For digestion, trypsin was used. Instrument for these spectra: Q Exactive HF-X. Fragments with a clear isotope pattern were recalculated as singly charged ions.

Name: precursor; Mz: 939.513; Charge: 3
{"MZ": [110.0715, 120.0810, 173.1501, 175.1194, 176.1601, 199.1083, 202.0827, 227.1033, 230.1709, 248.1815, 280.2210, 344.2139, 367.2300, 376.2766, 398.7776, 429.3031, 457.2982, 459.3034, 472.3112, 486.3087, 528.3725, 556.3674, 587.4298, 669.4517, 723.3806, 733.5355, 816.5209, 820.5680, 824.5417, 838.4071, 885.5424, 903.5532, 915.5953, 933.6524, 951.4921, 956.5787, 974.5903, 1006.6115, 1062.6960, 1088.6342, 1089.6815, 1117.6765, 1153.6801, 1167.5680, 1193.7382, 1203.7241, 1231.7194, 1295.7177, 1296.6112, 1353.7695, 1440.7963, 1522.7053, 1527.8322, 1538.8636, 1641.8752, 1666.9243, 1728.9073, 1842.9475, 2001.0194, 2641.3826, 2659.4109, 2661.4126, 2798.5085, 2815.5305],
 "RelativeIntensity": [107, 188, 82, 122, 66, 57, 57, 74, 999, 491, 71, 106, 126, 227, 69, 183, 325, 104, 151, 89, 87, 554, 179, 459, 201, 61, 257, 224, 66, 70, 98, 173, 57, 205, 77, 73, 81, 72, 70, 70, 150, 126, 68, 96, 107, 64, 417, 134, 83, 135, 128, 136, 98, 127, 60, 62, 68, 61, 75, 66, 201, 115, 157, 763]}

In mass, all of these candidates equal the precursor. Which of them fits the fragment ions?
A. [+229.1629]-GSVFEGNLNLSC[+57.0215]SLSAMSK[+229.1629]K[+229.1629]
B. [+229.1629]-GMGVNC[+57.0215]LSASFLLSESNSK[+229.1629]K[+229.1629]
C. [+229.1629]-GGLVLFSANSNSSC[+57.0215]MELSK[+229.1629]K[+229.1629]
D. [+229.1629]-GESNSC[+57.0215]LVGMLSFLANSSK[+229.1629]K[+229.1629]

The answer is C. b and y ions with a match: 3 for A, 3 for B, 21 for C and 3 for D.

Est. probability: 99%
Annotation:
imm. F	120.0810
cleaved tag	230.1709
b2	344.2139
y1	376.2766
a3	429.3031
b3	457.2982
a4	528.3725
b4	556.3674
b5	669.4517
y2	733.5355
b6	816.5209
y3	820.5680
b7-H2O	885.5424
b7	903.5532
y4	933.6524
b8-H2O	956.5787
b8	974.5903
y5	1062.6960
b9	1088.6342
y6	1193.7382
y7	1353.7695
y8	1440.7963
y9	1527.8322
y10	1641.8752
y11	1728.9073
y12	1842.9475
y14	2001.0194